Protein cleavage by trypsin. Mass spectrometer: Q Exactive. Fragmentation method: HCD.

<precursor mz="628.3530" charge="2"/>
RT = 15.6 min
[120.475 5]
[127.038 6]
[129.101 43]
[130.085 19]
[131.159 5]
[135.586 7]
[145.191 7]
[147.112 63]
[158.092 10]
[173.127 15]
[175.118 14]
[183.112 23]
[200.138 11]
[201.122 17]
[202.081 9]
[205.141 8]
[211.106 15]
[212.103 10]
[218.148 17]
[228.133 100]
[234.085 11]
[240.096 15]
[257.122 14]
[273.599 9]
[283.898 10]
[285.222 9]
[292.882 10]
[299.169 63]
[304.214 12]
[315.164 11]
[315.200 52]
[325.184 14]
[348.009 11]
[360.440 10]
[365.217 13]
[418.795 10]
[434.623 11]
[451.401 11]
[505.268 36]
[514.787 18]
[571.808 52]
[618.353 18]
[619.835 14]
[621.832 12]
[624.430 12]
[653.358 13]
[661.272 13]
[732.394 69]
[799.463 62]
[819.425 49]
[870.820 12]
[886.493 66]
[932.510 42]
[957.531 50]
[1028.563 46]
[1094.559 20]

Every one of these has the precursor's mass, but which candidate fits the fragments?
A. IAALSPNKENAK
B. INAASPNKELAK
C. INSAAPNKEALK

The answer is B. Matched ions (b and y): 3 for A, 10 for B and 7 for C.

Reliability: 99%
Identified fragments:
- y1, 147.112
- y2, 218.148
- y7, 799.463
- y8, 886.493
- y9, 957.531
- y10, 1028.563
- y10²⁺, 514.787
- y11²⁺, 571.808
- b2, 228.133
- b3, 299.169
- y1-H2O, 129.101
- y1-NH3, 130.085
- y2-NH3, 201.122
- b2-NH3, 211.106
- a2, 200.138
- parent-NH3²⁺, 619.835
- PN internal, 212.103
- NAA internal, 257.122
- PNKELA internal, 653.358